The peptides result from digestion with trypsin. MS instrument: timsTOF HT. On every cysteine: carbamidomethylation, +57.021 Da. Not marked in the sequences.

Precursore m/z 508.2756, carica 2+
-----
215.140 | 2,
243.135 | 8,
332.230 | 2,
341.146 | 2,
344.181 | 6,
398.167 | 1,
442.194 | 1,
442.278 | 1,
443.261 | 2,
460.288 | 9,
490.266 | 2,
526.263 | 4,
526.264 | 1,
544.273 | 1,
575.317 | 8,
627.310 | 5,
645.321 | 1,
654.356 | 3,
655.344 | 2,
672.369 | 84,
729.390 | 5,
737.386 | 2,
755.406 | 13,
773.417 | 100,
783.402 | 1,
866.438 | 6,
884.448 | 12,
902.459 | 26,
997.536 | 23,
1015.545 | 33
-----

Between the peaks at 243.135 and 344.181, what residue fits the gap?
For a gap of 101.046, the match is threonine (T), with residue mass 101.048.

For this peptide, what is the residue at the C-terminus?
Lysine, i.e. K.

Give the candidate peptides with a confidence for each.
LETPDQGKK (confidence 0.99)

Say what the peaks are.
773.417: y7, 672.369: y6, 1015.545: precursor, 902.459: y8, 755.406: y7-18, 884.448: y8-18, 460.288: y4, 575.317: y5, 243.135: b2, 344.181: b3, 526.263: internal-PDQGK, 654.356: y6-18, 215.140: a2, 443.261: y4-17, 332.230: y3, 341.146: internal-PDQ, 655.344: y6-17, 442.278: y4-18, 442.194: internal-TPDQ, 398.167: internal-PDQG

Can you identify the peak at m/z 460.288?
It is y4 at m/z 460.288: the last 4 residues (QGKK), charge 1+.

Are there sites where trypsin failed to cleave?
The missed-cleavage count is 1, with no cut after K8.